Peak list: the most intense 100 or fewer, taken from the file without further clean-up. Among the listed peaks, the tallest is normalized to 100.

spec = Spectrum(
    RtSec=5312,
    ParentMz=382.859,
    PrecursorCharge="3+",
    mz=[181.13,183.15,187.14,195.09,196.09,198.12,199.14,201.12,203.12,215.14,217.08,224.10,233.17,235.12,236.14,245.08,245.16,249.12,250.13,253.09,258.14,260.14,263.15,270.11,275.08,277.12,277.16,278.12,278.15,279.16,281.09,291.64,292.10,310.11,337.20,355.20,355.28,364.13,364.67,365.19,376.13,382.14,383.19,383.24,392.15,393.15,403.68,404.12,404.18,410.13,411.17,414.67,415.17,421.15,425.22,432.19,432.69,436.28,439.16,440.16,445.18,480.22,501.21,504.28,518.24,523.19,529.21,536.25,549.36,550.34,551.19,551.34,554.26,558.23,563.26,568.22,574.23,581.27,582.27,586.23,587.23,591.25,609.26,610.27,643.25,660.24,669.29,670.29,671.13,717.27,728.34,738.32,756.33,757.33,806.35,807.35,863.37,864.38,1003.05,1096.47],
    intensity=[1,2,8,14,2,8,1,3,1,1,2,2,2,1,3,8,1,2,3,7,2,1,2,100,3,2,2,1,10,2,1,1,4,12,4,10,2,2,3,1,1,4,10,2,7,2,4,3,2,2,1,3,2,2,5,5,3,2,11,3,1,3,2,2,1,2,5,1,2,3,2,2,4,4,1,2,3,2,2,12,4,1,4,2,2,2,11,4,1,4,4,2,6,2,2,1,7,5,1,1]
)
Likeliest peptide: IGIGHDEFMK
Reliability: 90%
Mods: none
Chemical formula: C51H79N13O15S
Calculated monoisotopic mass: 1145.5539 Da
Share of listed intensity explained: 16%
Cleavages seen: 6 of 9
Protein: Hydrolase, haloacid dehalogenase-like family (CT1315, Q8KCU5)
Position in protein: 798-807
Precursor neutral mass: 1145.555 Da
Residues the ladder does not order: I1-I3, M9-K10
Peaks accounted for: 260.14 -> y2-H2O, 278.15 -> y2, 279.16 -> y2 iso1, 403.68 -> y6²⁺, 404.18 -> y6²⁺ iso1, 425.22 -> y3, 432.19 -> y7²⁺, 432.69 -> y7²⁺ iso1, 480.22 -> y8-NH3²⁺, 536.25 -> y4-H2O, 554.26 -> y4, 669.29 -> y5, 670.29 -> y5 iso1, 806.35 -> y6, 807.35 -> y6 iso1, 863.37 -> y7, 864.38 -> y7 iso1

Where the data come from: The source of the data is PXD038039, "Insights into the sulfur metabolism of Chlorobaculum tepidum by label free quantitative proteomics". Biological source: Chlorobaculum tepidum TLS. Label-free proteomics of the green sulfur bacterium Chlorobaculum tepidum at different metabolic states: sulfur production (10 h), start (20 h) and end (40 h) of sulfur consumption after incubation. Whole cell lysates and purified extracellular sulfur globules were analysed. Conditions of this sample: material: whole cell lysate; time: 40 hours post incubation. The peptides come from proteins digested with trypsin. Peptides were fragmented with HCD.